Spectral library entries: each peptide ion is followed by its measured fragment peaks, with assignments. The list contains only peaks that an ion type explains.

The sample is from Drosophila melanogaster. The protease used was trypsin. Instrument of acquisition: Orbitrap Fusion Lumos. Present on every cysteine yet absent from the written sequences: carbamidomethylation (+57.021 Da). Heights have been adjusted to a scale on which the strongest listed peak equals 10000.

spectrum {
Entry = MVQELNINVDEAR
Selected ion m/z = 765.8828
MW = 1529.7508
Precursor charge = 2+
M/Z	abundance	label
203.120	2619	a2
359.173	1475	b3
375.197	1017	y3
488.221	1683	b4
490.233	1684	y4
642.312	2070	y11-NH3²⁺
703.333	5594	y6
757.372	2288	precursor-NH3²⁺
816.420	3104	y7
930.464	10000	y8
1043.534	7495	y9
1172.575	5337	y10
1282.612	5642	y11-H2O
1300.634	3272	y11
}
Certainty: 0.99

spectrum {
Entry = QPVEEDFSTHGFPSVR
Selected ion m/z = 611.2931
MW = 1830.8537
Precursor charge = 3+
M/Z	abundance	label
175.117	1592	y1
208.105	1154	b2-H2O
209.090	2476	b2-NH3
458.270	4830	y4
662.359	10000	y6
680.282	2852	b6-H2O
745.350	1316	y13-H2O²⁺
754.350	4204	y13²⁺
799.421	1420	y7
987.492	3444	y9
1015.437	3161	b9-H2O
1134.563	2867	y10
1249.589	6637	y11
1378.620	7330	y12
1489.656	5400	y13-H2O
1606.757	4596	y14
}
Certainty: 0.99

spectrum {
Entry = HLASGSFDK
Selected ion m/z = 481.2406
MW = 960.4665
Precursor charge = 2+
M/Z	abundance	label
110.070	2817	imm. H
120.080	497	imm. F
129.102	3026	y1-H2O
147.112	1762	y1
223.155	3531	a2
251.150	3866	b2
262.143	537	y2
304.180	675	b3-H2O
409.223	862	b4
553.268	1520	b6
711.333	10000	y7
815.368	1247	b8
824.417	5140	y8
}
Certainty: 0.99

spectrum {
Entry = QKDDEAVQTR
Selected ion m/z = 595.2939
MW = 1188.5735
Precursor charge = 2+
M/Z	abundance	label
175.118	381	y1
239.149	1584	b2-H2O
240.133	1577	b2-NH3
276.165	582	y2
355.161	668	b3-NH3
404.224	2024	y3
469.205	544	b4-H2O
470.189	1036	b4-NH3
503.292	1730	y4
574.328	3129	y5
599.233	400	b5-NH3
670.267	377	b6-NH3
703.371	2680	y6
769.335	514	b7-NH3
818.394	2706	y7
933.422	10000	y8
1061.514	1967	y9
1189.581	3630	precursor
}
Certainty: 0.99